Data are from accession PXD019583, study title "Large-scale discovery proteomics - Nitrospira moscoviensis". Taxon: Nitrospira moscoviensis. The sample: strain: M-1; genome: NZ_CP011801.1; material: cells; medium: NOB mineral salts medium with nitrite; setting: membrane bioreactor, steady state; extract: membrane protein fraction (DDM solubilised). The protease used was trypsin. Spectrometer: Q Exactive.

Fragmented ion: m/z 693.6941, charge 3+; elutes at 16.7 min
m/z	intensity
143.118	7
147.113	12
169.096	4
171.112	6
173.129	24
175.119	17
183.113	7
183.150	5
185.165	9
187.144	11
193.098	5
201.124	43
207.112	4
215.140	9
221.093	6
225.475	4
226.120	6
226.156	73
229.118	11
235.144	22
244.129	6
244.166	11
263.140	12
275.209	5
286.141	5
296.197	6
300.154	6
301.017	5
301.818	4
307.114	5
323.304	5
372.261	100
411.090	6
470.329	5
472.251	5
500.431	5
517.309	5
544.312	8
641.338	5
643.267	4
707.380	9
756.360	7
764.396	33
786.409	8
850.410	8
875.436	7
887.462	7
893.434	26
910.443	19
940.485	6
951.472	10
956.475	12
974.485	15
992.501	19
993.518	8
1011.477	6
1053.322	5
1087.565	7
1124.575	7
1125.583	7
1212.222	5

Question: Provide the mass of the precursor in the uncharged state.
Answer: The neutral mass is 2078.060 Da, from (m/z − 1.00728) × 3.

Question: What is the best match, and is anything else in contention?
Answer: VTIDKDNSTIVEGYGDPKK
Certainty: confident, 99%

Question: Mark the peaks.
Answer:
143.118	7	unassigned
147.113	12	y(1)
169.096	4	unassigned
171.112	6	unassigned
173.129	24	a(2)
175.119	17	unassigned
183.113	7	b(2)-H2O
183.150	5	unassigned
185.165	9	unassigned
187.144	11	int TI-CO
193.098	5	int GY-CO
201.124	43	b(2)
207.112	4	unassigned
215.140	9	int TI
221.093	6	int GY
225.475	4	unassigned
226.120	6	unassigned
226.156	73	int PK
229.118	11	int ID
235.144	22	y(4)-H2O^2+
244.129	6	int DK
244.166	11	unassigned
263.140	12	unassigned
275.209	5	y(2)
286.141	5	int VEG
296.197	6	b(3)-H2O
300.154	6	unassigned
301.017	5	unassigned
301.818	4	unassigned
307.114	5	unassigned
323.304	5	unassigned
372.261	100	y(3)
411.090	6	unassigned
470.329	5	unassigned
472.251	5	unassigned
500.431	5	unassigned
517.309	5	unassigned
544.312	8	y(5)
641.338	5	unassigned
643.267	4	unassigned
707.380	9	y(6)
756.360	7	unassigned
764.396	33	y(7)
786.409	8	b(7)
850.410	8	unassigned
875.436	7	y(8)-H2O
887.462	7	unassigned
893.434	26	y(8)
910.443	19	unassigned
940.485	6	unassigned
951.472	10	unassigned
956.475	12	b(9)-H2O
974.485	15	b(9)
992.501	19	y(9)
993.518	8	unassigned
1011.477	6	unassigned
1053.322	5	unassigned
1087.565	7	b(10)
1124.575	7	unassigned
1125.583	7	unassigned
1212.222	5	unassigned

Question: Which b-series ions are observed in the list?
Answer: b2, b7, b9 and b10.

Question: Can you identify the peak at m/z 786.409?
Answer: You are looking at b(7) at m/z 786.409, which corresponds to the first 7 residues (VTIDKDN), charge 1+.

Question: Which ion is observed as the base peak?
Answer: The ion observed at m/z 372.261 is y(3). It represents the last 3 residues (PKK), charge 1+.